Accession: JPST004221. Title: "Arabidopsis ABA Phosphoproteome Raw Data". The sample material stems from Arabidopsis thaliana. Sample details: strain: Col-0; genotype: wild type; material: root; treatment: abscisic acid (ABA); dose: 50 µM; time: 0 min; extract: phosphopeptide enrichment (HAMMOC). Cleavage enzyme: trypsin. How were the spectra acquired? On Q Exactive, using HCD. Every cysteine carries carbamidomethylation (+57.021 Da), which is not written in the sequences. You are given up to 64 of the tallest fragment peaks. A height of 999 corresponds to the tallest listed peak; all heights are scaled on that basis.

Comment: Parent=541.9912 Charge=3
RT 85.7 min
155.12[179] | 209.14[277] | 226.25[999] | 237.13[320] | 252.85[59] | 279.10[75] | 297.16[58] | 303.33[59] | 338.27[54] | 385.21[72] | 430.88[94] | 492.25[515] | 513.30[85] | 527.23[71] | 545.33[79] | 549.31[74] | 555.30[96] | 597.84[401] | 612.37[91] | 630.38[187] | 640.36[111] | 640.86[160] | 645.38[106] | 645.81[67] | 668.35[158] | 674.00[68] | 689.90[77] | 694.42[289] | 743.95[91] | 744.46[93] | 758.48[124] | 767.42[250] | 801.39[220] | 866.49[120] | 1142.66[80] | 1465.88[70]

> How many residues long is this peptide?
Its length is 15 residues.

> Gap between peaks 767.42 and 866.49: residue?
For a gap of 99.07, the match is valine (V), with residue mass 99.07.

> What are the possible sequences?
HVVFGQVVKGLDVVK [99%]

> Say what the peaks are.
b2: 237.13
y13^2: 694.42
a2: 209.14
b7: 767.42
y6: 630.38
b12^2+i: 640.86
b6: 668.35
y7: 758.48
b8: 866.49
b12^2: 640.36
y14^2+i: 744.46
y6-18: 612.37
y14^2: 743.95
b13^2: 689.90
int GLDV: 385.21

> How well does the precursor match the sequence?
m/z calculated: 541.9909. Resulting error: +0.6 ppm.